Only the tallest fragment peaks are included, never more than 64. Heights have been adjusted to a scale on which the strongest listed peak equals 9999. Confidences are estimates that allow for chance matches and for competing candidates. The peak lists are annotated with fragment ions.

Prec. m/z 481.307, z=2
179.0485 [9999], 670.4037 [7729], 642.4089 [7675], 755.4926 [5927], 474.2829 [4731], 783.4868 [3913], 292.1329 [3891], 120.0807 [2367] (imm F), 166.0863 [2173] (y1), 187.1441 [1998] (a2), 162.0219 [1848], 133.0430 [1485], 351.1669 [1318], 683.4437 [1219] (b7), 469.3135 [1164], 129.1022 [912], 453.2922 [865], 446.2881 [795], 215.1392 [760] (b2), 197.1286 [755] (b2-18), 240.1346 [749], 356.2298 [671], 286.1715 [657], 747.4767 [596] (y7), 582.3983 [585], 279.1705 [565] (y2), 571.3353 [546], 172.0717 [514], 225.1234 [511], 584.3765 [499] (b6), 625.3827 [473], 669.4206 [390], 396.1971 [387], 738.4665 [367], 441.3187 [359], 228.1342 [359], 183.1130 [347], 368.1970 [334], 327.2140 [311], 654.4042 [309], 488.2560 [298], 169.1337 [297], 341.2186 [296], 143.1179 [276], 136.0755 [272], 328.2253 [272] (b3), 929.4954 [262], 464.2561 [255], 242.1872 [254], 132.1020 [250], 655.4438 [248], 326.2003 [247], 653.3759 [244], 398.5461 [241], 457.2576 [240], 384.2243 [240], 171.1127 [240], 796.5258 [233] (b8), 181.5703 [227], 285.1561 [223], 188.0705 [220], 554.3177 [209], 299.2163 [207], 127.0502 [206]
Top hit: TILKGAVLF
Probability correct: 0.85
Chemical formula: C47H80N10O11
Cleavages seen: 5 of 8
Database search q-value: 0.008
Measured neutral mass: 960.599 Da
Residues whose order the peaks leave open: T1-I2, K4-A6

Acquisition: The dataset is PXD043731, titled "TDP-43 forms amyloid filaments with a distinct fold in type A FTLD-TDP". The biological material was derived from Homo sapiens. Sarkosyl-insoluble, pronase-treated TDP-43 filaments dissolved in HFIP, reduced, alkylated, chymotrypsin-digested, STAGE-tip fractionated; nanoLC C18 (HSS T3) on Orbitrap Eclipse, DDA HCD MS2. The sample was digested using chymotrypsin. How were the spectra acquired? On Orbitrap Eclipse, using HCD.